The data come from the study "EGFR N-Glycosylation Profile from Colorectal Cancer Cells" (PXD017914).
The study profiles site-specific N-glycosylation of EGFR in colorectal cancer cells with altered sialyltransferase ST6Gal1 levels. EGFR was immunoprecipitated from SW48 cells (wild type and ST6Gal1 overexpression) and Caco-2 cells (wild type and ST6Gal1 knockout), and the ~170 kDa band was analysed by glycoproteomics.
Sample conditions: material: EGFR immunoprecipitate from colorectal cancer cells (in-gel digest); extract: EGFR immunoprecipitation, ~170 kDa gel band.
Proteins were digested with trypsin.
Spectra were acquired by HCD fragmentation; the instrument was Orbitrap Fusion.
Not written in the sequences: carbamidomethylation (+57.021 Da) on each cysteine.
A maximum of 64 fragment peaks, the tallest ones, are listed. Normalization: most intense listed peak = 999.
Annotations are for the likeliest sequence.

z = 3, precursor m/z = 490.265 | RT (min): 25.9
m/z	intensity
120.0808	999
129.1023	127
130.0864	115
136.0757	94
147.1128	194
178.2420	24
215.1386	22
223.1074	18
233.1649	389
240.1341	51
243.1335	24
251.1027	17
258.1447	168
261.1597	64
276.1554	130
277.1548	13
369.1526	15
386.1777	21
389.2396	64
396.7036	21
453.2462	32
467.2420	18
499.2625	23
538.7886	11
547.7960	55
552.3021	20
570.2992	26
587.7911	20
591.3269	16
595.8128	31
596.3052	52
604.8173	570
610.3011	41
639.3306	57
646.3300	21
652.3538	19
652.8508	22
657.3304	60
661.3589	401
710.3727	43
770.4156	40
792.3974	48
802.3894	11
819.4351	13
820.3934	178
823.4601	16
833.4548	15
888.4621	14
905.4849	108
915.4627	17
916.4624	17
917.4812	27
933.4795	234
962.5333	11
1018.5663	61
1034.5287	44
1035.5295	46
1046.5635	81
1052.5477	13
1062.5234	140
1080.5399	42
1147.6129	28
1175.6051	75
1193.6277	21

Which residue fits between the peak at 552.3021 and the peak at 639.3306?
Measured gap 87.0285 versus residue mass 87.0320: a match to serine (S).

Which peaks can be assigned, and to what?
  120.0808 imm F
  129.1023 y1-H2O
  130.0864 y1-NH3
  136.0757 imm Y
  147.1128 y1
  215.1386 internal-LE-CO
  223.1074 internal-SY-CO
  233.1649 a2
  243.1335 internal-LE
  251.1027 internal-SY
  258.1447 y2-H2O
  261.1597 b2
  276.1554 y2
  277.1548 internal-YL
  386.1777 internal-NDR
  389.2396 y3
  499.2625 internal-LNDR
  538.7886 y9-H2O++
  547.7960 y9++
  552.3021 y4
  595.8128 y10-H2O++
  596.3052 y10-NH3++
  604.8173 y10++
  639.3306 y5
  646.3300 b5
  652.3538 y11-H2O++
  652.8508 y11-NH3++
  661.3589 y11++
  710.3727 y6
  823.4601 y7
  917.4812 b8
  962.5333 y8-NH3
  1052.5477 a9
  1080.5399 b9
  1193.6277 b10

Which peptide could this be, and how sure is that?
FLNDRLASYLEK - 99%

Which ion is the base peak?
What appears at m/z 120.0808 is imm F, namely the immonium ion of phenylalanine.

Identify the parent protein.
Keratin, type I cuticular Ha1 (KRT31, Q15323), residues 62 to 73 (not unique: other genes encoding it, 4).